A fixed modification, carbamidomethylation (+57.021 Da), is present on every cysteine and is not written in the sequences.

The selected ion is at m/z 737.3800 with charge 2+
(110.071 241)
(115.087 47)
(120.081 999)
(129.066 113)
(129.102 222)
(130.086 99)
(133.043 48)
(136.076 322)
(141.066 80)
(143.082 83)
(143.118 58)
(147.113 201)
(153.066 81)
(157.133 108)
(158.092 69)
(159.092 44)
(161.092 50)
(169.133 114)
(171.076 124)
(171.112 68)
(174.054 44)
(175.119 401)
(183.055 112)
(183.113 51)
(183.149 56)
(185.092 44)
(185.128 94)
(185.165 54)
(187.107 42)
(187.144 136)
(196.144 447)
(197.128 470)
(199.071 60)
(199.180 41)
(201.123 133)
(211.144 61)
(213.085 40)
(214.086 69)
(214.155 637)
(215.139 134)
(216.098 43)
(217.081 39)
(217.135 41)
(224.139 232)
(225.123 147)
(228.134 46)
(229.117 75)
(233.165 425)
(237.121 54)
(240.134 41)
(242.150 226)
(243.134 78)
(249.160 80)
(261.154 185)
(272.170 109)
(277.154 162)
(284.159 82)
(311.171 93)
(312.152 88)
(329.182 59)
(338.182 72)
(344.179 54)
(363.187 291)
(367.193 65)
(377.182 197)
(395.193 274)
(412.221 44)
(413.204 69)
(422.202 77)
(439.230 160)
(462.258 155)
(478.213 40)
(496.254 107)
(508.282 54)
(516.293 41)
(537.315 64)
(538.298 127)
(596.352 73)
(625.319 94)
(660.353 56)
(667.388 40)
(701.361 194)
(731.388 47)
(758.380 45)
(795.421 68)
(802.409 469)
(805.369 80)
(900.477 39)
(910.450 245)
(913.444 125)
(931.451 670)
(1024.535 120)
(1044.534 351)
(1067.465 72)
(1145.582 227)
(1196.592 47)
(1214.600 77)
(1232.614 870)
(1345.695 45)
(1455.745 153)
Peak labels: y1 (175.12); y2 (338.18); y3 (439.23); y4 (538.30); y5 (701.36); y6 (802.41); y7 (931.45); y8 (1044.53); y9 (1145.58); y10 (1232.61); y11 (1345.70); b2 (242.15); b3 (329.18); y1-NH3 (158.09); y3-NH3 (422.20); y7-H2O (913.44); y10-H2O (1214.60); b2-H2O (224.14); b2-NH3 (225.12); b3-H2O (311.17); b3-NH3 (312.15); b4-H2O (412.22); b4-NH3 (413.20); a2 (214.16); TLE internal (344.18); immonium Y (136.08)
Possible identities:
1) QLSTLETYVTYR [99%]
Calculated mass: 1472.7511 Da
Matched intensity: 40%
Bond coverage: 11 of 11
Observed mass: 1472.745 Da
Order not shown by the fragments: none

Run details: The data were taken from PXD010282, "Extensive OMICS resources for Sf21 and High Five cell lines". Species listed for the study: Spodoptera frugiperda and Trichoplusia ni. The digest was prepared with trypsin. The peak lists were processed by MaxQuant, which moves fragments of known charge to their 1+ m/z.